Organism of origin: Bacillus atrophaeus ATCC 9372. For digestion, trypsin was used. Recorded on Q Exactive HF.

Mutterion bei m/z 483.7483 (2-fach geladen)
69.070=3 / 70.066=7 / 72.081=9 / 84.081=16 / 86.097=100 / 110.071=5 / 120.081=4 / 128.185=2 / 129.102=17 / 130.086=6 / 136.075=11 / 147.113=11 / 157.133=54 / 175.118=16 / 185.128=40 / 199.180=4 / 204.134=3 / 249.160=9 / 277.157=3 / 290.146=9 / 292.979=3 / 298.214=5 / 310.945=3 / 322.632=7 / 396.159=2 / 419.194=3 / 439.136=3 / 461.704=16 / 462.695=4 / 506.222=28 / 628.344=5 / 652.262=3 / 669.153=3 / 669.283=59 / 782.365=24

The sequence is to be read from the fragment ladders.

Neutral mass 965.482 Da (precursor m/z 483.7483, 2+).

y series, reading in from the C-terminus, initial value water plus a proton (19.018):
y1 175.118: +156.100 = R
y2 290.146: +115.028 = D
y3 419.194: +129.048 = E
y4 506.222: +87.028 = S
y5 669.283: +163.061 = Y
y6 782.365: +113.082 = L/I
MH+ minus the last y ion: 184.12 = maybe A + L/I; order not shown

For the b series, read from the N-terminus and start from a proton (1.007):
b2 185.128: +184.121 = maybe A + L/I; order not shown
b3 298.214: +113.086 = L/I

Combined: {184.121}LYSEDR. These steps give only the mass of each gap. Mass does not tell L from I, so L stands for either.

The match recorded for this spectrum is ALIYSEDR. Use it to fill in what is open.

184.121 Da is AL, whose residues add up to 184.121.
Whole peptide: calculated 965.482 Da, measured 965.482.

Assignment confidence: 99%
Marked peaks: y1 at 175.118 | y2 at 290.146 | y3 at 419.194 | y4 at 506.222 | y5 at 669.283 | y6 at 782.365 | b2 at 185.128 | b3 at 298.214 | y5-NH3 at 652.262 | a2 at 157.133 | internal IY-CO at 249.160 | internal IY at 277.157 | immonium L/I at 86.097 | immonium Y at 136.075